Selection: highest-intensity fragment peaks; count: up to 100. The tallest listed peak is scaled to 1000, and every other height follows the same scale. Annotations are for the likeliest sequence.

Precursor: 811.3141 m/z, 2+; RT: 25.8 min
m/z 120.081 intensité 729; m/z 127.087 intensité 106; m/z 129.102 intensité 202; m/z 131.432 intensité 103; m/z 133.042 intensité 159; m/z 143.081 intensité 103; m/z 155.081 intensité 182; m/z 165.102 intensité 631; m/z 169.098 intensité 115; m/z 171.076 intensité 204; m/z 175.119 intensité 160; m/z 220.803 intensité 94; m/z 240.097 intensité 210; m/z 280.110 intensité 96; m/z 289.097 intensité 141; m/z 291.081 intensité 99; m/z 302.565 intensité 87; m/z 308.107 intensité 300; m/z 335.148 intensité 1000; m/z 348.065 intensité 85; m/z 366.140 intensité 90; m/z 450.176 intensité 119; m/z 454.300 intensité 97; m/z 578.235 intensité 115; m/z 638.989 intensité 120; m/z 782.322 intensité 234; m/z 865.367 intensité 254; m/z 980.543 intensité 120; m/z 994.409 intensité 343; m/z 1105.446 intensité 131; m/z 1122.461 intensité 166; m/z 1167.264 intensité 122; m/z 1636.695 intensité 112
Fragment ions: 120.081 immonium F | 133.042 immonium C(cam) | 175.119 y1 | 280.110 a2 | 289.097 internal C(+57.02)Q | 308.107 b2 | 335.148 y2 | 450.176 y3 | 578.235 y4 | 782.322 y6 | 865.367 y7-CH4SO | 994.409 y8-CH4SO | 1122.461 y9-CH4SO
First choice: FC(+57.02)QQEM(+15.99)GFQDC(+57.02)R (confidence 0.99)
PTMs: carbamidomethylation on C2, oxidation on M6 and carbamidomethylation on C11
Molecular formula: C65H96N20O23S3
Calculated mass: 1620.6119 Da
Bonds covered: 6 of 11
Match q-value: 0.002
From protein: Vitamin K-dependent protein C (Proc, P31394)
Measured neutral mass: 1620.614 Da
Residues whose order the peaks leave open: F1-C2, Q3-M6, G7-F8

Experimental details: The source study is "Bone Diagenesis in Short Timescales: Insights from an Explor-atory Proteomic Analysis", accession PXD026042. The sample derives from Rattus rattus. Sample conditions: material: limb bone; extract: acid-insoluble guanidine hydrochloride extract. The protease used was trypsin. These spectra were measured on Q Exactive HF.